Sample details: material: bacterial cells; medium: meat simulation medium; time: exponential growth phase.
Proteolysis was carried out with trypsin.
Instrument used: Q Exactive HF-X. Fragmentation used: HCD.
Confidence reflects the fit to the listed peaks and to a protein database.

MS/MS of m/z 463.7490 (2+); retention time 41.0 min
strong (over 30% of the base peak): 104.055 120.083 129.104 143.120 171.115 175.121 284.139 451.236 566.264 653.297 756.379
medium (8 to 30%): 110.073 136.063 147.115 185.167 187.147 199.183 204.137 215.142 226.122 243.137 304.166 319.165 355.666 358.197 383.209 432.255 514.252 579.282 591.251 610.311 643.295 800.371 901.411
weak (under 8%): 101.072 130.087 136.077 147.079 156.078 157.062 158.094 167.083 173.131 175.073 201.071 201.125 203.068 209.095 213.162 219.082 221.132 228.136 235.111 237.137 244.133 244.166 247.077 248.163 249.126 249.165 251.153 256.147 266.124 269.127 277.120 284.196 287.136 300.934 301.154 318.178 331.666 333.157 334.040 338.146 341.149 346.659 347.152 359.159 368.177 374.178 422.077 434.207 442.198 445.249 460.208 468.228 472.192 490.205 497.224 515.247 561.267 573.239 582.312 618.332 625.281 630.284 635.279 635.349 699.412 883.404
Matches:
#1 AVLEMVHQ, secure, 99%
Elemental formula: C40H67N11O12S
Precursor error: +15.4 ppm
Explained intensity: 30%
Backbone bonds with an ion: 6 of 7
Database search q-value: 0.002
Observed mass: 925.483 Da
Termini: one end was not made by the enzyme
Order not shown by the fragments: A1-V2
Fragment ions: immonium Q = 101.072, immonium M = 104.055, immonium H = 110.073, a2 = 143.120, y1 = 147.079, b2 = 171.115, y2 = 284.139, b3 = 284.196, int. LEM = 374.178, y3 = 383.209, y4-NH3 = 497.224, y4 = 514.252, y5-H2O = 625.281, y5 = 643.295, y6 = 756.379